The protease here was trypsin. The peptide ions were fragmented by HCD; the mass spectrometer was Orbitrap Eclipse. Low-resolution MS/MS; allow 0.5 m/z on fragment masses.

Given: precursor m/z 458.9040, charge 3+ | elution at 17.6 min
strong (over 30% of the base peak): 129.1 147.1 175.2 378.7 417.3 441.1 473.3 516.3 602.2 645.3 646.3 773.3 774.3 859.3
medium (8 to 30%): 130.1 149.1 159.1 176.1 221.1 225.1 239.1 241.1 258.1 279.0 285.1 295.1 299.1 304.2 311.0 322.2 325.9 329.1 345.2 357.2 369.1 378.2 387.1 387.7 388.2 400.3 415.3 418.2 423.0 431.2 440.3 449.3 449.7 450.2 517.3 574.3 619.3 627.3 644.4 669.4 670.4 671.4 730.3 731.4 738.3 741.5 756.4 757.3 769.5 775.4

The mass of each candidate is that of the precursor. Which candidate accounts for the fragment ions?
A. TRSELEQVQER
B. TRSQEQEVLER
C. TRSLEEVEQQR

Option B, TRSQEQEVLER. Ion types: b and y; matched: 6 for A, 14 for B and 5 for C.

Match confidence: very strong
What each peak is: 645.3 -> y5+; 417.3 -> y3+; 516.3 -> y4+; 473.3 -> b4+; 175.2 -> y1+; 646.3 -> y5+ isotope; 602.2 -> b5+; 859.3 -> b7+; 773.3 -> y6+; 304.2 -> y2+; 258.1 -> b2+; 241.1 -> b2-NH3+; 730.3 -> b6+; 418.2 -> y3+ isotope; 517.3 -> y4+ isotope; 345.2 -> b3+; 387.7 -> y6++